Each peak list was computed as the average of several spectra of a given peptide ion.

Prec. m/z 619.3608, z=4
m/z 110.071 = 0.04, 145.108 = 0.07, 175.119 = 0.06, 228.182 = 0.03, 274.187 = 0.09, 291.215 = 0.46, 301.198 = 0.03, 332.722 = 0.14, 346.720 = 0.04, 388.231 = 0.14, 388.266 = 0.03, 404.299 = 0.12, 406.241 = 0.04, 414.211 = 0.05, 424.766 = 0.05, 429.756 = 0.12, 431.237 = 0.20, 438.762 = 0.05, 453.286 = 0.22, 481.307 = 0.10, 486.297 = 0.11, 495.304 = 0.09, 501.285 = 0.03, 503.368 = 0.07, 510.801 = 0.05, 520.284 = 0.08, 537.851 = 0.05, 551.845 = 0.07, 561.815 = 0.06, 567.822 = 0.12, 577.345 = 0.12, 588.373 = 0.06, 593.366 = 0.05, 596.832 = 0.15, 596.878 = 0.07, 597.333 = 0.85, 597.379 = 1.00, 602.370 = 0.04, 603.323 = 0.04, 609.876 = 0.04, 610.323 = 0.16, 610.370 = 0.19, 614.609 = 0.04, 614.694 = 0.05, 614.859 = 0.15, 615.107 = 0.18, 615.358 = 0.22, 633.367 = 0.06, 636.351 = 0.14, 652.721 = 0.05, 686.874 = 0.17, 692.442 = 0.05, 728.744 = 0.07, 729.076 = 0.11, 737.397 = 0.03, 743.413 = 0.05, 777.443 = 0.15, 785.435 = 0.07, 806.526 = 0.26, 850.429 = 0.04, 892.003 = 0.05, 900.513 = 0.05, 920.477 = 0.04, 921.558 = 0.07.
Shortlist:
  [iTRAQ4plex]-AGK[iTRAQ4plex]FPSLITHNDK[iTRAQ4plex]INDK[iTRAQ4plex] [0.99]
Modified residues: an iTRAQ 4-plex tag on the N-terminus, an iTRAQ 4-plex tag on K3, an iTRAQ 4-plex tag on K13 and an iTRAQ 4-plex tag on K17
Formula: C100[13C]12H184N28[15N]4O30
Monoisotopic mass: 2473.4140 Da
Order not fixed by the main ion series: A1-F4, P5-S6
Fragment annotation: 110.071 -> Imm-H, 145.108 -> tag ion, 274.187 -> y1-NH3, 291.215 -> y1, 346.720 -> b4++, 388.231 -> y2-H2O, 406.241 -> y2, 429.756 -> b6-H2O++, 438.762 -> b6++, 453.286 -> y5++, 486.297 -> b7-H2O++, 495.304 -> b7++, 510.801 -> y6++, 520.284 -> y3, 551.845 -> b8++, 567.822 -> y7++, 593.366 -> b9-H2O++, 602.370 -> b9++, 614.694 -> b13+++, 614.859 -> p-H2O++++, 615.107 -> p-NH3++++, 615.358 -> y4-H2O, 633.367 -> y4, 636.351 -> y8++, 686.874 -> y9++, 728.744 -> b16+++, 729.076 -> b16+++ 13C, 743.413 -> y10++, 785.435 -> b12++, 892.003 -> y13++

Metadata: The sample was taken from Plasmodium falciparum. Fragmentation = HCD.